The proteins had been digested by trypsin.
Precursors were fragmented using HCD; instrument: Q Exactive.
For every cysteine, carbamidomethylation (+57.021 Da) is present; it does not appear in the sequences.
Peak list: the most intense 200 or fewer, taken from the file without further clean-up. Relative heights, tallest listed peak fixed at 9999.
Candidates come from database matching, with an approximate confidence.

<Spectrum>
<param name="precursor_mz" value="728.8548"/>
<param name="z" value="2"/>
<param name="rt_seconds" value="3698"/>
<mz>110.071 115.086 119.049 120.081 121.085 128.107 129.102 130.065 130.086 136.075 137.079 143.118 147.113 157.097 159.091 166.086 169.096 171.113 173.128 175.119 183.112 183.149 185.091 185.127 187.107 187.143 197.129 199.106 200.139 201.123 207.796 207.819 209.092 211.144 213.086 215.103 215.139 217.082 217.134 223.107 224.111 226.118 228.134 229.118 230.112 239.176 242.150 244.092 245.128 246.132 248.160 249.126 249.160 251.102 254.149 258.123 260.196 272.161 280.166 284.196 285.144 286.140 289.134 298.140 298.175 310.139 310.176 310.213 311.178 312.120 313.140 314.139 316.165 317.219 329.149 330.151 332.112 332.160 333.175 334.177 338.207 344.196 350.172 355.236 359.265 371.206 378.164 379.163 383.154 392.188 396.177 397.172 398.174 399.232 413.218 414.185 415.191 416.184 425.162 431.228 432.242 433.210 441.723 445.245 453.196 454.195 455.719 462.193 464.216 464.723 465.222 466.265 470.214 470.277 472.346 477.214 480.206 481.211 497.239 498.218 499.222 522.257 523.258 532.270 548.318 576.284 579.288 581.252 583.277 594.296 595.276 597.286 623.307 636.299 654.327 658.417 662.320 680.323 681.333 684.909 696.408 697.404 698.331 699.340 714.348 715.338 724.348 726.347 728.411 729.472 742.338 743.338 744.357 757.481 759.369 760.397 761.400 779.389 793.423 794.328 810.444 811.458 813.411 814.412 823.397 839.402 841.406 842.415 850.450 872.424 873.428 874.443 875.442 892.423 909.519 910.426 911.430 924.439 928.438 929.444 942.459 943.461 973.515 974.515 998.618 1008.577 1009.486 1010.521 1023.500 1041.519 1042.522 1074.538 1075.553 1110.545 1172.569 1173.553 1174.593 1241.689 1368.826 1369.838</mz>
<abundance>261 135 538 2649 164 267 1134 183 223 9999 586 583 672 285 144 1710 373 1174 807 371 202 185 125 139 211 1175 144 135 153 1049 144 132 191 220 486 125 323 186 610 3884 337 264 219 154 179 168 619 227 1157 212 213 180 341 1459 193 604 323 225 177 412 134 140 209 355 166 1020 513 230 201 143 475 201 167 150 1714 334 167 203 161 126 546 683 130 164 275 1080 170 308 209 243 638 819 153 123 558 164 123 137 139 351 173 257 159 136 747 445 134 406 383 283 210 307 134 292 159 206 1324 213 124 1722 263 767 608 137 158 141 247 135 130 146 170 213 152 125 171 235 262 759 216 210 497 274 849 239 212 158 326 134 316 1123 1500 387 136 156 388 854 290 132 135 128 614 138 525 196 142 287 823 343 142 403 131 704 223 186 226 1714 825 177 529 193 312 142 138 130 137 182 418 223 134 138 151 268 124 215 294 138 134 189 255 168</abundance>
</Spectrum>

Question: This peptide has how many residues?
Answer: Length: 13 residues.

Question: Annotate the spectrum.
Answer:
- 120.081: immonium F
- 121.085: immonium F iso1
- 136.075: immonium Y
- 137.079: immonium Y iso1
- 166.086: y(1)
- 173.128: a(2)
- 183.112: b(2)-H2O
- 201.123: b(2)
- 280.166: b(3)-H2O
- 286.140: internal STP
- 298.175: b(3)
- 310.139: internal PPD
- 316.165: internal FVS-H2O
- 329.149: y(2)
- 330.151: y(2) iso1
- 332.160: internal VSY-H2O
- 334.177: internal FVS
- 344.196: internal PFV
- 350.172: internal VSY
- 397.172: internal PPDS
- 398.174: internal PPDS iso1
- 416.184: y(3)
- 431.228: internal PFVS
- 433.210: internal STPF
- 445.245: internal TPFV
- 497.239: y(4)-H2O
- 498.218: internal PPDST
- 499.222: internal PPDST iso1
- 597.286: b(6)
- 662.320: y(5)
- 680.323: b(7)-H2O
- 698.331: b(7)
- 699.340: b(7) iso1
- 759.369: y(6)
- 924.439: b(9)-H2O
- 942.459: b(9)
- 943.461: b(9) iso1
- 1041.519: b(10)
- 1042.522: b(10) iso1
- 1110.545: b(11)-H2O

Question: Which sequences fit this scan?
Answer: VTPPDSTPFVSYF
Estimated probability: 0.99